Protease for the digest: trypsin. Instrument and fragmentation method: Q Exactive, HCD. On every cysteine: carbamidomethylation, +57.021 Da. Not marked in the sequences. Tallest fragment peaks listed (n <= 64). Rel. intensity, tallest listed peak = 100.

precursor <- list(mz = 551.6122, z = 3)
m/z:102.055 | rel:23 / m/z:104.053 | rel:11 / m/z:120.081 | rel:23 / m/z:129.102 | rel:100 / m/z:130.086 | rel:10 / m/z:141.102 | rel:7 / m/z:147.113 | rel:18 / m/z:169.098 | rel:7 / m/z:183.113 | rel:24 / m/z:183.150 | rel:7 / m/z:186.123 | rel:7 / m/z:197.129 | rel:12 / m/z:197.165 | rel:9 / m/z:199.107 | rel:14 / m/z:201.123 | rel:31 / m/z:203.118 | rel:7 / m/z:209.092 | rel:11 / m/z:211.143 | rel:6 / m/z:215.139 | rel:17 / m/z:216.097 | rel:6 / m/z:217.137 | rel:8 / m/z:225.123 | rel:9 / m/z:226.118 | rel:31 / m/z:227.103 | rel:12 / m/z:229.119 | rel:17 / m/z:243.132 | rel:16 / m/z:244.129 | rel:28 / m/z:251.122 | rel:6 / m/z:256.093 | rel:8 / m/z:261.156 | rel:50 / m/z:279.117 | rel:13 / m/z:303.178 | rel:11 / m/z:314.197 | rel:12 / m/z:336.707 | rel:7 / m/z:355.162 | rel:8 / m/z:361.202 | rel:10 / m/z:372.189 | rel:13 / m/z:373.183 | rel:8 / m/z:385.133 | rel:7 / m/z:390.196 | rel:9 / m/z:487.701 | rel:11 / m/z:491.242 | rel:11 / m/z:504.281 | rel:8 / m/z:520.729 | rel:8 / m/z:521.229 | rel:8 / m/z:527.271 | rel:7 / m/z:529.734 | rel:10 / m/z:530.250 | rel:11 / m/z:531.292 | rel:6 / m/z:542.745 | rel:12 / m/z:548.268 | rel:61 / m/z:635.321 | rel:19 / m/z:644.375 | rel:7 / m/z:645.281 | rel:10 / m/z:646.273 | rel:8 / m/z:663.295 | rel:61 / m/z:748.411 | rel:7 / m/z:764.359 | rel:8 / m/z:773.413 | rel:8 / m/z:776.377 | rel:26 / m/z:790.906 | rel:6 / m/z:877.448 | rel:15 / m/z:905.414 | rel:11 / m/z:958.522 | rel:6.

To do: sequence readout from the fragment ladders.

Since the precursor at m/z 551.6122 has charge 3+, its neutral mass is 1651.815 Da.

For the y series, read from the C-terminus and start from water plus a proton (19.018):
y1 147.113: +128.095 = K
y2 261.156: +114.043 = N
y3 390.196: +129.040 = E
y4 491.242: +101.046 = T
y5 548.268: +57.026 = G
y6 663.295: +115.027 = D
y7 776.377: +113.082 = L/I
y8 905.414: +129.037 = E
From the end of the y ladder to the whole peptide (MH+): 747.41 = a gap (residues unknown)

From a start of one proton (1.007), the b ions read from the N-terminal end:
b2 229.119: +228.112 = a gap that could be D + L/I, or E + V, or M + P
b4 504.281: +275.162 = a gap that could be F + K
b5 635.321: +131.040 = M
b6 748.411: +113.090 = L/I
b7 877.448: +129.037 = E

Together the steps give (228.112 Da)(275.162 Da)MLELDGTENK, with each open stretch written as its mass. L = Leu or Ile.

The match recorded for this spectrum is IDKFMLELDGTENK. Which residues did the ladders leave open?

228.112 Da is ID, whose residues add up to 228.111.
275.162 Da is KF, whose residues add up to 275.163.
The whole peptide comes to 1651.813 Da, against 1651.815 measured.

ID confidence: 99%
Labelled peaks:
y1: 147.113
y2: 261.156
y3: 390.196
y4: 491.242
y5: 548.268
y6: 663.295
y7: 776.377
y8: 905.414
b2: 229.119
b4: 504.281
b5: 635.321
b6: 748.411
b7: 877.448
y1-H2O: 129.102
y1-NH3: 130.086
y2-NH3: 244.129
y3-H2O: 372.189
y5-H2O: 530.250
y6-H2O: 645.281
y6-NH3: 646.273
a2: 201.123
int(LE-CO): 215.139
int(LE-H2O): 225.123
int(LE): 243.132
int(FM-CO): 251.122
int(FM): 279.117
imm. E: 102.055
imm. M: 104.053
imm. F: 120.081